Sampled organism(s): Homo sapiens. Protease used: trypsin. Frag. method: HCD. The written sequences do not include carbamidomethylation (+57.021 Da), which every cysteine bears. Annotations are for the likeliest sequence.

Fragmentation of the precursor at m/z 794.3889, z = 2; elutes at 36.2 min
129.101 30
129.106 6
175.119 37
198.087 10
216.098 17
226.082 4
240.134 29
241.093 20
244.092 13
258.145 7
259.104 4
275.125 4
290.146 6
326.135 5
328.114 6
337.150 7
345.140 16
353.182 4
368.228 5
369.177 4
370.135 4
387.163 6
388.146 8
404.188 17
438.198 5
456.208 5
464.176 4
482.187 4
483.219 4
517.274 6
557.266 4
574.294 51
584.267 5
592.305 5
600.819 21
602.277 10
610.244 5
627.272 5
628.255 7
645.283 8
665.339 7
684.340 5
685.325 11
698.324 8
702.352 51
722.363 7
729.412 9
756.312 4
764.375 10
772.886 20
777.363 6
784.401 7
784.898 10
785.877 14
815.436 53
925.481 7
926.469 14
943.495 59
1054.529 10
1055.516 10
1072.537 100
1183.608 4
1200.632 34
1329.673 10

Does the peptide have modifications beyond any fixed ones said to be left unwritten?
The answer is yes: carbamylation on the N-terminus.

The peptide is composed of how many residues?
Residue count: 13.

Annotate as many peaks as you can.
y1 = 175.119, int(NE-CO) = 216.098, int(NE-H2O) = 226.082, int(EK-H2O) = 240.134, b2-H2O = 241.093, int(NE) = 244.092, int(EK) = 258.145, b2 = 259.104, y2 = 290.146, b3-H2O = 370.135, y3-NH3 = 387.163, b3 = 388.146, y3 = 404.188, y4 = 517.274, y5-NH3 = 557.266, y5 = 574.294, y10-NH3^2+ = 592.305, y10^2+ = 600.819, b5-H2O = 627.272, b5-NH3 = 628.255, b5 = 645.283, y11^2+ = 665.339, y6-H2O = 684.340, y6-NH3 = 685.325, b12-H2O^2+ = 698.324, y6 = 702.352, y12^2+ = 722.363, b6-NH3 = 756.312, precursor-NH3^2+ = 785.877, y7 = 815.436, y8-H2O = 925.481, y8-NH3 = 926.469, y8 = 943.495, y9-H2O = 1054.529, y9-NH3 = 1055.516, y9 = 1072.537, y10-NH3 = 1183.608, y10 = 1200.632, y11 = 1329.673

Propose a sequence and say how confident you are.
[Carbamyl]-TNEKEQLQGLNDR [confident, 99%]

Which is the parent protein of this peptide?
Alpha-internexin (INA, Q16352), residues 92 to 104.

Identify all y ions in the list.
y1, y2, y3, y4, y5, y6, y7, y8, y9, y10, y11 and y12.

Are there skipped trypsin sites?
1 altogether: after K4.